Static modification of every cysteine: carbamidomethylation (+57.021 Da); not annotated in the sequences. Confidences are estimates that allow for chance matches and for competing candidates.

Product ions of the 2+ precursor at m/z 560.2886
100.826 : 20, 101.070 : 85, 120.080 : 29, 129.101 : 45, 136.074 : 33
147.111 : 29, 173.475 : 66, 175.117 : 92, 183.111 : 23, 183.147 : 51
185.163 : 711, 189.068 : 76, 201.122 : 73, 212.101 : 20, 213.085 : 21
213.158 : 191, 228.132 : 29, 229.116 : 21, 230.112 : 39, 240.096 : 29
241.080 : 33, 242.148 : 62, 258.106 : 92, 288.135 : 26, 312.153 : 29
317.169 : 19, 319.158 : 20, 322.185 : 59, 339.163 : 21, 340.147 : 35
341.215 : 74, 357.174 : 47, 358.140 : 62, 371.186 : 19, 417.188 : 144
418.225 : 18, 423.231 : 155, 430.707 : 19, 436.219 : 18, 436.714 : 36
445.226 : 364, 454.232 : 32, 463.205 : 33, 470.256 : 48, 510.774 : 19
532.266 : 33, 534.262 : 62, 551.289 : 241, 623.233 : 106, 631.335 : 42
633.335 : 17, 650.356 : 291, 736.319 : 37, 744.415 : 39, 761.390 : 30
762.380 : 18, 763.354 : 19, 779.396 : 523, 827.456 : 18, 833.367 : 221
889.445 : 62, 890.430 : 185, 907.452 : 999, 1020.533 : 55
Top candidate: EVM(+15.99)IVNVGDK
Confidence in the match: highly likely, 90%
Chemical formula: C47H82N12O17S; Calculated mass: 1118.5642 Da; Precursor mass error: -1.4 ppm; Protein match: ATP synthase subunit gamma (ROHU_013043, A0A498LI09); Location: 135-144; Organism: Labeo rohita
Interpreted peaks: 129.101 (y1-18); 147.111 (y1); 201.122 (a2); 229.116 (b2); 312.153 (b3-64); 319.158 (y3); 358.140 (b3-18); 418.225 (y4); 532.266 (y5); 631.335 (y6); 744.415 (y7); 827.456 (y8-64)
Likely also present: VIQEVQTFR [z=2] - 175.117 (y1); 213.158 (b2); 322.185 (y2); 341.215 (b3); 423.231 (y3); 470.256 (b4); 551.289 (y4); 650.356 (y5); 779.396 (y6); 907.452 (y7); 1020.533 (y8)

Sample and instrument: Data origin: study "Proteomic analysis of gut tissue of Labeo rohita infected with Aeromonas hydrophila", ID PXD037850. Sample from Labeo rohita. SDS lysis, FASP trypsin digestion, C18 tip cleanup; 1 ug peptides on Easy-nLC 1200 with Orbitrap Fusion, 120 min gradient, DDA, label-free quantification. Experimental condition: material: intestine tissue; treatment: vehicle (PBS injection); time: 48 hours post infection. Digestion was done with trypsin. Acquisition details: instrument Orbitrap Fusion, fragmentation HCD.